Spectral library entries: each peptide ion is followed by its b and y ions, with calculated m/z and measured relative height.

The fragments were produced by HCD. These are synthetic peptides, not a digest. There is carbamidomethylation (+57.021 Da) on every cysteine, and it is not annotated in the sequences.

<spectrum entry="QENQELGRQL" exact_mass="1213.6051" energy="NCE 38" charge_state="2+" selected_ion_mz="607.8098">
<masses>132.102 258.108 372.151 473.283 542.263 586.367 715.410 843.468 957.511 1086.554</masses>
<heights>19.0 44.0 25.0 100.0 9.0 83.0 60.0 27.0 56.0 16.0</heights>
<annotation>"y1" "b2" "b3" "y4" "b9 2+" "y5" "y6" "y7" "y8" "y9"</annotation>
</spectrum>

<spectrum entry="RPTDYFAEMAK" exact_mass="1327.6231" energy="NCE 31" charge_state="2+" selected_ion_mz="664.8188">
<masses>147.113 218.150 254.161 349.190 355.209 390.687 426.206 470.236 478.233 490.727 549.270 556.247 586.768 633.299 696.339 780.367 851.405 859.402 974.429 980.447 1075.476 1111.488 1172.529 1182.525</masses>
<heights>39.0 43.0 3.0 25.0 1.0 4.0 13.0 22.0 7.0 15.0 4.0 2.0 1.0 11.0 2.0 20.0 29.0 8.0 1.0 100.0 1.0 34.0 5.0 25.0</heights>
<annotation>"y1" "y2" "b2" "y3" "b3" "b6 2+" "b7 2+" "b4" "y4" "b8 2+" "y5" "b9 2+" "y10 2+" "b5" "y6" "b6" "b7" "y7" "y8" "b8" "y9" "b9" "y10" "b10"</annotation>
</spectrum>

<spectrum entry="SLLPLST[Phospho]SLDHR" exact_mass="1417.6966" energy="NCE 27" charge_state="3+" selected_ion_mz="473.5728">
<masses>175.119 201.123 312.178 314.207 427.205 448.187 540.289 553.255 609.798 627.321 895.367 1008.451</masses>
<heights>6.0 64.0 40.0 9.0 4.0 3.0 3.0 100.0 28.0 9.0 7.0 4.0</heights>
<annotation>"y1" "b2" "y2" "b3" "y3" "y7 2+" "y4" "y9 2+" "y10 2+" "y5" "y7" "y8"</annotation>
</spectrum>

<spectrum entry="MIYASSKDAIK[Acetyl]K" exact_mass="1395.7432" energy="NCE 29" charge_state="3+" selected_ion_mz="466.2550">
<masses>147.113 245.132 317.218 372.734 416.250 430.302 459.766 495.285 501.340 576.817 616.366 633.359 744.461 831.493 918.525 989.563</masses>
<heights>13.0 16.0 20.0 3.0 4.0 6.0 29.0 32.0 9.0 100.0 17.0 25.0 6.0 11.0 22.0 15.0</heights>
<annotation>"y1" "b2" "y2" "y6 2+" "y7 2+" "y3" "y8 2+" "y9 2+" "y4" "y10 2+" "y5" "y11 2+" "y6" "y7" "y8" "y9"</annotation>
</spectrum>

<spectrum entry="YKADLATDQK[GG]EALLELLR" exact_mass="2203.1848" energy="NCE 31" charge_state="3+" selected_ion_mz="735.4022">
<masses>175.119 288.203 292.166 363.203 401.287 478.230 530.330 591.314 599.861 624.815 643.414 662.351 663.891 689.336 721.404 724.854 756.498 763.398 771.928 781.396 807.446 827.535 837.938 863.989 878.425 902.460 921.502 956.578 957.021 959.002 1006.484 1021.068 1198.715 1248.622 1326.774 1441.801</masses>
<heights>22.0 16.0 44.0 10.0 29.0 17.0 55.0 21.0 17.0 16.0 83.0 22.0 9.0 11.0 9.0 12.0 69.0 16.0 16.0 13.0 18.0 100.0 6.0 9.0 23.0 4.0 12.0 95.0 46.0 2.0 14.0 5.0 15.0 2.0 4.0 6.0</heights>
<annotation>"y1" "y2" "b2" "b3" "y3" "b4" "y4" "b5" "y9 2+" "b10 2+" "y5" "b6" "y10 2+" "b11 2+" "y11 2+" "b12 2+" "y6" "b7" "y12 2+" "b13 2+" "y13 2+" "y7" "b14 2+" "y14 2+" "b8" "b15 2+" "y15 2+" "y8" "y16 2+" "b16 2+" "b9" "y17 2+" "y9" "b10" "y10" "y11"</annotation>
</spectrum>

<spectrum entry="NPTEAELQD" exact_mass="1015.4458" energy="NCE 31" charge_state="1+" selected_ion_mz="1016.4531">
<masses>212.103 262.103 313.151 375.187 442.193 513.230 642.273 755.357 902.410</masses>
<heights>49.0 23.0 18.0 13.0 46.0 69.0 100.0 25.0 18.0</heights>
<annotation>"b2" "y2" "b3" "y3" "b4" "b5" "b6" "b7" "y8"</annotation>
</spectrum>

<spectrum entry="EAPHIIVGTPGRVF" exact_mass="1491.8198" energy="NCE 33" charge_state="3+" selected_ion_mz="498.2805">
<masses>166.086 201.087 265.155 288.169 338.692 421.256 435.199 478.277 548.283 575.330 614.844 661.367 676.378 733.399 760.435 817.457 832.468 918.504 945.552</masses>
<heights>10.0 2.0 1.0 70.0 3.0 1.0 8.0 26.0 16.0 100.0 2.0 11.0 3.0 14.0 3.0 6.0 4.0 1.0 1.0</heights>
<annotation>"y1" "b2" "y2" "y5 2+" "y6 2+" "y3" "b4" "y4" "b5" "y5" "b12 2+" "b6" "y6" "y7" "b7" "b8" "y8" "b9" "y9"</annotation>
</spectrum>

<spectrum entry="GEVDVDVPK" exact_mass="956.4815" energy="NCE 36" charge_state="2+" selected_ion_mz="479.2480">
<masses>147.113 187.071 244.166 286.140 343.234 458.261 557.329 672.356 771.425</masses>
<heights>8.0 34.0 100.0 2.0 10.0 7.0 9.0 15.0 6.0</heights>
<annotation>"y1" "b2" "y2" "b3" "y3" "y4" "y5" "y6" "y7"</annotation>
</spectrum>

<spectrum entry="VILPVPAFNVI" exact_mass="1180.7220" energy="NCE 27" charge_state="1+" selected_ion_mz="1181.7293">
<masses>213.160 326.244 423.297 492.282 522.365 619.418 660.372 690.455 759.440 837.523 856.493 951.566 969.577 1050.635</masses>
<heights>3.0 5.0 5.0 2.0 7.0 1.0 100.0 4.0 1.0 9.0 47.0 7.0 19.0 14.0</heights>
<annotation>"b2" "b3" "b4" "y4" "b5" "b6" "y6" "b7" "y7" "b8" "y8" "b9" "y9" "b10"</annotation>
</spectrum>

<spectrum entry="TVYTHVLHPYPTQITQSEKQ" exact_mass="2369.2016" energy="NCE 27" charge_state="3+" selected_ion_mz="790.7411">
<masses>147.076 201.123 275.171 364.187 404.214 465.234 476.256 491.246 524.782 580.301 602.293 606.314 619.305 654.840 661.833 701.362 705.364 710.359 720.352 769.394 778.889 814.446 825.936 833.436 835.431 876.459 884.965 940.489 951.505 953.495 961.495 984.005 1004.018 1048.526 1062.543 1085.550 1112.573 1159.595 1211.621 1322.659 1419.711 1556.770</masses>
<heights>7.0 70.0 25.0 11.0 5.0 7.0 30.0 14.0 16.0 50.0 13.0 63.0 8.0 3.0 4.0 24.0 4.0 36.0 23.0 26.0 5.0 33.0 23.0 11.0 7.0 13.0 11.0 9.0 56.0 31.0 13.0 5.0 34.0 20.0 11.0 96.0 6.0 100.0 22.0 6.0 27.0 3.0</heights>
<annotation>"y1" "b2" "y2" "b3" "y3" "b4" "b8 2+" "y4" "b9 2+" "y10 2+" "b5" "b10 2+" "y5" "b11 2+" "y11 2+" "b6" "b12 2+" "y12 2+" "y6" "b13 2+" "y13 2+" "b7" "b14 2+" "y7" "y14 2+" "b15 2+" "y15 2+" "b16 2+" "b8" "y16 2+" "y8" "b17 2+" "y17 2+" "b18 2+" "y9" "y18 2+" "b19 2+" "y10" "b10" "y11" "y12" "y13"</annotation>
</spectrum>